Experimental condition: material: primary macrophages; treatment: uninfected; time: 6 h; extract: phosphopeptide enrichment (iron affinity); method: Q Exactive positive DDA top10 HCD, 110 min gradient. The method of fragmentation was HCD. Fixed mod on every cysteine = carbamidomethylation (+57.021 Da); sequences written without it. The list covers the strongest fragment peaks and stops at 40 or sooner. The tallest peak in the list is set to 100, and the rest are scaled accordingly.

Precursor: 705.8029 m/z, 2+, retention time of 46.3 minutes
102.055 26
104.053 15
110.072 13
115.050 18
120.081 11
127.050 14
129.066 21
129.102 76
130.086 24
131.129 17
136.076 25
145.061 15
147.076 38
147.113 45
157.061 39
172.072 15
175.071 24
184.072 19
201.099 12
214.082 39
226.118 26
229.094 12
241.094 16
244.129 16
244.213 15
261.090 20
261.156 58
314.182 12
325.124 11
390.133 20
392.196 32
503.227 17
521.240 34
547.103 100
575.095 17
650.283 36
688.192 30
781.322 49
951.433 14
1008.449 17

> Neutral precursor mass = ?
1409.591 Da, calculated as (m/z − 1.00728) × 2.

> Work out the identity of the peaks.
129.102 (y1-H2O); 261.156 (y2); 781.322 (y6); 147.113 (y1); 157.061 (b2-H2O); 214.082 (b3-H2O); 147.076 (a2); 650.283 (y5); 521.240 (y4); 392.196 (y3); 102.055 (E immonium); 130.086 (y1-NH3); 175.071 (b2); 390.133 (int. MEE); 261.090 (int. ME); 115.050 (int. GG); 1008.449 (y9); 503.227 (y4-H2O); 244.129 (y2-NH3); 104.053 (M immonium); 172.072 (int. GGG); 145.061 (int. SG); 951.433 (y8); 127.050 (int. SG-H2O); 229.094 (int. GGGG)

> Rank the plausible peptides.
SSGGGGGGLMEEMNK
Confidence: almost certain, 99%
Not ruled out: none close

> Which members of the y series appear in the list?
y1, y2, y3, y4, y5, y6, y8 and y9.